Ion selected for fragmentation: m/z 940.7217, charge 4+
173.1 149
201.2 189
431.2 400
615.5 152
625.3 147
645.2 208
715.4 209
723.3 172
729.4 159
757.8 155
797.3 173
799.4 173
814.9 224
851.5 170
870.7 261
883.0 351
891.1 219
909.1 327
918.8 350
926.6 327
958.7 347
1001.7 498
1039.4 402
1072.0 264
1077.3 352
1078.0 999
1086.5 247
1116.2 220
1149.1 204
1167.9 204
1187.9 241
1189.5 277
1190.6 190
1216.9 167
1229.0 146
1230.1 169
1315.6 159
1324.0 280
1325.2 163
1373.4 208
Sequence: LSDDVDLEQVANETHGHVGADLAALCSEAALQAIRK
Chance of being right: 0.90
Close rivals: none found
Calculated mass: 3758.8534 Da
Mass error: +1.2 ppm
Share of listed intensity explained: 56%
Backbone bonds with an ion: 15 of 35
Measured neutral mass: 3758.858 Da
What each peak is:
615.5 → y5
799.4 → y7
870.7 → y8
1086.5 → y10
1189.5 → y11
1116.2 → y22^2+
1324.0 → y26^2+
883.0 → y26^3+
1373.4 → y27^2+
958.7 → y28^3+
1001.7 → y29^3+
1039.4 → y30^3+
1078.0 → y31^3+
1149.1 → y33^3+
201.2 → b2
431.2 → b4
645.2 → b6
173.1 → a2
1190.6 → y11 13C

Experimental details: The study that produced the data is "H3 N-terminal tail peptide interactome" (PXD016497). Biological source: Xenopus laevis. Experimental condition: material: egg extract; extract: biotinylated H3.3 N-terminal tail peptide pull-down, streptavidin beads. Digestion was done with trypsin. Fragment spectra were generated by HCD and measured on Orbitrap Fusion. Low-resolution MS/MS; allow 0.5 m/z on fragment masses.